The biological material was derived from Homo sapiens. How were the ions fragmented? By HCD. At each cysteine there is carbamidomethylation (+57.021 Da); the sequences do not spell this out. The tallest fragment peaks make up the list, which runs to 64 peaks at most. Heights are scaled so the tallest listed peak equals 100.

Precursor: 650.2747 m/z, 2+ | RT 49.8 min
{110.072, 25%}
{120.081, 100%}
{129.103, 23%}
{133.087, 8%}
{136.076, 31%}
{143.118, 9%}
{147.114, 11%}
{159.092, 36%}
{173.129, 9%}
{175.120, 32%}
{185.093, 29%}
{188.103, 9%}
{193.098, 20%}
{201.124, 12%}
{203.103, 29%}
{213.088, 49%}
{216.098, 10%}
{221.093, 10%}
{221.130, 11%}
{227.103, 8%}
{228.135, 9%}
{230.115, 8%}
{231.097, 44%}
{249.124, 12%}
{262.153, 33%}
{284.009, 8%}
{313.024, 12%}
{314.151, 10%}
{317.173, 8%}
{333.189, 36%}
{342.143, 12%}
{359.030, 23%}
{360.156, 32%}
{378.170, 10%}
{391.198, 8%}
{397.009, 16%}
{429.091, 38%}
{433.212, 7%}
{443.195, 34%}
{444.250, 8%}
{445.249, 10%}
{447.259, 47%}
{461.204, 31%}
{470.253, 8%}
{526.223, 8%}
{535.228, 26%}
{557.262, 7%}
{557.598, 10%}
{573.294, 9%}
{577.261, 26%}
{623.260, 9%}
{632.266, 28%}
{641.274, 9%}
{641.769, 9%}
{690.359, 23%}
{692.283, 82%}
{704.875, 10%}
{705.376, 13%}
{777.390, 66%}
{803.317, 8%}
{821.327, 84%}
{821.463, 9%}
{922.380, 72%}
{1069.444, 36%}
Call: ETFTEDDEASR (99%)
Modified residues: none; Formula: C52H78N14O25; Monoisotopic mass: 1298.5263 Da; Protein: Glutamate--cysteine ligase catalytic subunit (GCLC, P48506); Measured neutral mass: 1298.535 Da
Labelled peaks: {"y1": 175.120, "y2": 262.153, "y3": 333.189, "y5": 577.261, "y6": 692.283, "y7": 821.327, "y8": 922.380, "y9": 1069.444, "y9^2+": 535.228, "b2": 231.097, "b3": 378.170, "y7-18": 803.317, "y9-18^2+": 526.223, "b2-18": 213.088, "b3-18": 360.156, "b4-18": 461.204, "a2": 203.103, "precursor-18^2+": 641.274, "precursor-17^2+": 641.769, "int(TF-28)": 221.130, "int(TF)": 249.124, "immonium F": 120.081}